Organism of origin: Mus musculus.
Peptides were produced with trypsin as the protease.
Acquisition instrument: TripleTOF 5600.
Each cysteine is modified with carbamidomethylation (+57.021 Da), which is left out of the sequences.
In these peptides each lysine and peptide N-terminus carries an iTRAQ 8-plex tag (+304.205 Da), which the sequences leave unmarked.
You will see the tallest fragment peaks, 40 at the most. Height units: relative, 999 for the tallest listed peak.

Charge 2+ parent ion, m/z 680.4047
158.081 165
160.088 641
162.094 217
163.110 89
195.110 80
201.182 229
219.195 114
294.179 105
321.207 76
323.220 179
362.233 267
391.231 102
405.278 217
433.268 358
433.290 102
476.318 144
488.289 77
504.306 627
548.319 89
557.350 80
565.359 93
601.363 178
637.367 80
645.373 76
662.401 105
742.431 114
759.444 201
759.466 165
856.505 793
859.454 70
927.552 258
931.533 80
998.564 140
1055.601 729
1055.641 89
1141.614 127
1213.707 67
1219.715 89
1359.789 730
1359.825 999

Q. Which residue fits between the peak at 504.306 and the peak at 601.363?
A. For a gap of 97.057, the match is proline (P), with residue mass 97.053.

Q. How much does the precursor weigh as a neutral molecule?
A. It comes to 1358.795 Da, via (m/z − 1.00728) × 2.

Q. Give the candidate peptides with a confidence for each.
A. GAAPPPPPVPR
Assignment confidence: confident

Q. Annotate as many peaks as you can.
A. 856.505 [y8+] | 504.306 [b3+] | 433.268 [b2+] | 362.233 [b1+] | 927.552 [y9+] | 405.278 [a2+] | 759.444 [y7+] | 601.363 [b4+] | 476.318 [a3+] | 998.564 [y10+] | 742.431 [y7-NH3+] | 662.401 [y6+] | 294.179 [internal PPV] | 391.231 [internal PPPV] | 548.319 [y5-NH3+] | 645.373 [y6-NH3+]